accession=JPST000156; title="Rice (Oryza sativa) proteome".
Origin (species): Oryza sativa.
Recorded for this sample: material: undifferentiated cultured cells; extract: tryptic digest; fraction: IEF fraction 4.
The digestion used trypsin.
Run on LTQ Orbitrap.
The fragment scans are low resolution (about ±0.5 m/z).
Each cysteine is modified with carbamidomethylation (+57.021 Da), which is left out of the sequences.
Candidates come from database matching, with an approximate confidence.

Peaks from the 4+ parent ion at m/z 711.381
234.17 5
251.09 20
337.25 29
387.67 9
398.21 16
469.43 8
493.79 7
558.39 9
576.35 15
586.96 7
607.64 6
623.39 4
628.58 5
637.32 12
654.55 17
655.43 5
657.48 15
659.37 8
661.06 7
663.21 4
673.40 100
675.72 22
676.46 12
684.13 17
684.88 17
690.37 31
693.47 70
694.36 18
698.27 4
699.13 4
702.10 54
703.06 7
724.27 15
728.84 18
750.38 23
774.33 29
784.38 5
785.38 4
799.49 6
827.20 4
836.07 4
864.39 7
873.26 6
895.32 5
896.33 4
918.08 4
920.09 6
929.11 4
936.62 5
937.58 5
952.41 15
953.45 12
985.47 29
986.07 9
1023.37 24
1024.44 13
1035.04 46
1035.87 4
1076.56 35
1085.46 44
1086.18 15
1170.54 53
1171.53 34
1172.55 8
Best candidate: ALSDHHVLLEGTLLKPNMVTPGSDAAR, confident
PTMs: none | Calculated monoisotopic mass: 2841.4807 Da | Intensity explained: 42% | Organism: Oryza sativa | Observed mass: 2841.495 Da | Order taken from the database: A1-L9, K15-V19, G22-R27
Peak assignments: 337.25 (y7²⁺) | 387.67 (y8²⁺) | 558.39 (b10²⁺ or y6-H2O) | 576.35 (y6) | 586.96 (b11²⁺) | 637.32 (b12²⁺) | 657.48 (y19³⁺ or b18³⁺) | 673.40 (y7) | 724.27 (b20³⁺) | 728.84 (y14²⁺) | 750.38 (b14²⁺) | 774.33 (y8) | 836.07 (y16²⁺) | 864.39 (y17²⁺) | 929.11 (y18²⁺) | 985.47 (y19²⁺ or b18²⁺) | 1035.04 (b19²⁺) | 1076.56 (b20-H2O²⁺) | 1085.46 (b20²⁺)